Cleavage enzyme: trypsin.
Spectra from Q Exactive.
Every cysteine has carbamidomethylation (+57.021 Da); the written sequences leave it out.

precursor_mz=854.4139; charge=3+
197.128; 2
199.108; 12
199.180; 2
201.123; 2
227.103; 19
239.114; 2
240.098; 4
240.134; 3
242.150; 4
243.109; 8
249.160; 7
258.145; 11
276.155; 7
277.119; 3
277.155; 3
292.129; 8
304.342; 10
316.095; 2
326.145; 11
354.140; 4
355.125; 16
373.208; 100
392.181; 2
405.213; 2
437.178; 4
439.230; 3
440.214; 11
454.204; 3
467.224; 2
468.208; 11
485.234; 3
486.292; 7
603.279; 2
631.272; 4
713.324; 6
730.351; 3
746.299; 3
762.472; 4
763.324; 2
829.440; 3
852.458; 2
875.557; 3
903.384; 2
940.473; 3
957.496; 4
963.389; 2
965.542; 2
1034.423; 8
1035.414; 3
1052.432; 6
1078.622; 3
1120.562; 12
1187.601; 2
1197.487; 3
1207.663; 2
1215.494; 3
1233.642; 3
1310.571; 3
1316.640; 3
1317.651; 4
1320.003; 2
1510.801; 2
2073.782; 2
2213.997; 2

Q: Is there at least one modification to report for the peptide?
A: No, nothing to report.

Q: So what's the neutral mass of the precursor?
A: Neutral mass = 3 × (m/z − 1.00728) = 2560.220 Da.

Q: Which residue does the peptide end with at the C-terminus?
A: That is lysine (K).

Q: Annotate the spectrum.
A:
276.155,y2
373.208,y3
486.292,y4
829.440,y7
957.496,y8
1120.562,y9
1233.642,y10
485.234,b4
763.324,b6
1052.432,b9
1215.494,b10
258.145,y2-H2O
940.473,y8-NH3
239.114,b2-H2O
240.098,b2-NH3
354.140,b3-H2O
355.125,b3-NH3
467.224,b4-H2O
468.208,b4-NH3
631.272,b5-NH3
746.299,b6-NH3
963.389,b8-H2O
1034.423,b9-H2O
1035.414,b9-NH3
1197.487,b10-H2O
1310.571,b11-H2O
199.108,int(PE-CO)
227.103,int(PE)
243.109,int(QN)
249.160,int(LY-CO)
277.155,int(LY)
292.129,int(YQ)
392.181,int(DLY)
405.213,int(LYQ)

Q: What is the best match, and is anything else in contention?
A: QQDLYDMSAYILYQNQTIPEK
Match probability: 0.99